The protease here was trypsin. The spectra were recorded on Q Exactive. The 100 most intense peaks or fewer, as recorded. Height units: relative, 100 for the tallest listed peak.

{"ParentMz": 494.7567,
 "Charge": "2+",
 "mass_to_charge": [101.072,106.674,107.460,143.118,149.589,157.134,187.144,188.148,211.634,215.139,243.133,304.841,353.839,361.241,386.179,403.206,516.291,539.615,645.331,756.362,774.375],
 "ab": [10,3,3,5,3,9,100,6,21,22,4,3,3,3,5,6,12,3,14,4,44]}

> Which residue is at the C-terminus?
R, arginine.

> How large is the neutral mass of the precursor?
It comes to 987.499 Da, via (m/z − 1.00728) × 2.

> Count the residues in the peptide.
It contains 8 residues.

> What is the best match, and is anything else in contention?
1. TLEEINNR, probability 0.99

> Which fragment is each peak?
m/z 187.144: a2
m/z 188.148: a2 iso1
m/z 215.139: b2
m/z 243.133: internal-LE
m/z 386.179: y3-NH3
m/z 403.206: y3
m/z 516.291: y4
m/z 645.331: y5
m/z 756.362: y6-H2O
m/z 774.375: y6

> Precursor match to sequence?
With a calculated m/z of 494.7565, the error comes to +0.3 ppm.

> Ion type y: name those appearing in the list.
y3, y4, y5 and y6.

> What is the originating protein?
Cell division ATP-binding protein FtsE (ftsE, O34814), residues 179 to 186.

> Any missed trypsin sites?
No, none.